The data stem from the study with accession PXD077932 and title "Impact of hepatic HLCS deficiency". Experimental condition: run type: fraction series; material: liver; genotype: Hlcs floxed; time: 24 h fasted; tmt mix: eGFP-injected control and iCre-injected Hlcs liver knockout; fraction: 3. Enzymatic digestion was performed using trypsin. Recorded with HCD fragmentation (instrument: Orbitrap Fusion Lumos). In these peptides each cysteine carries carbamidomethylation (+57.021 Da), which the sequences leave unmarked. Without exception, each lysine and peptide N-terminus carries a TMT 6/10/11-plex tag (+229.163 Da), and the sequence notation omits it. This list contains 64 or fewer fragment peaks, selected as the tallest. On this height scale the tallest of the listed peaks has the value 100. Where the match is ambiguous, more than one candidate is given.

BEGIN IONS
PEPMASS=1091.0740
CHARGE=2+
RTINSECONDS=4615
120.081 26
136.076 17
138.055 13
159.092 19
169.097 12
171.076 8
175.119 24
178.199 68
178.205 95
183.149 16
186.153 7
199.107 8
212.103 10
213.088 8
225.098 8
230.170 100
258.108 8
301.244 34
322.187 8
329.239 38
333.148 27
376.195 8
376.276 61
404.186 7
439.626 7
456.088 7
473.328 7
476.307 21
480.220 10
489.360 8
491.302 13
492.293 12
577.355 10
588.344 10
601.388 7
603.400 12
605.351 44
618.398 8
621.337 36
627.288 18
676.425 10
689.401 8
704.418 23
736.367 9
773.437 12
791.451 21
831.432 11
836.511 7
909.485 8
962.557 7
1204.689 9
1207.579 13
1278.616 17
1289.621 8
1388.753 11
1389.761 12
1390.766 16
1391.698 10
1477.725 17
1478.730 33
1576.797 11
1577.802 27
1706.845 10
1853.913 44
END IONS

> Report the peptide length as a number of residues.
Residues: 17.

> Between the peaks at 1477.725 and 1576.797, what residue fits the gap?
Gap of 99.072 observed, consistent with residue mass 99.068 for valine (V).

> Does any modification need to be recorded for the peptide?
Nope.

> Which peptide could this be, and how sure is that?
VFEVSLADLQNDEVAFR (firm)

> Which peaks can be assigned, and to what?
m/z 175.119: y1
m/z 322.187: y2
m/z 492.293: y4
m/z 621.337: y5
m/z 736.367: y6
m/z 1477.725: y13
m/z 1576.797: y14
m/z 329.239: b1
m/z 476.307: b2
m/z 605.351: b3
m/z 704.418: b4
m/z 791.451: b5
m/z 376.195: y3-NH3
m/z 773.437: b5-H2O
m/z 301.244: a1
m/z 577.355: a3
m/z 676.425: a4
m/z 120.081: imm(F)
m/z 230.170: intact tag

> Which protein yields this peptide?
Small ribosomal subunit protein eS1 (Rps3a, P97351), residues 66 to 82; the same sequence is also encoded elsewhere (other genes: 1).

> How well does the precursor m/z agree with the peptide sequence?
The calculated value is m/z 1091.0731, and the resulting error is +0.8 ppm.

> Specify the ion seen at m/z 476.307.
Peak at m/z 476.307, assigned b2: the first 2 residues (VF), charge 1+.

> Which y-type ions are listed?
y1, y2, y4, y5, y6, y13 and y14.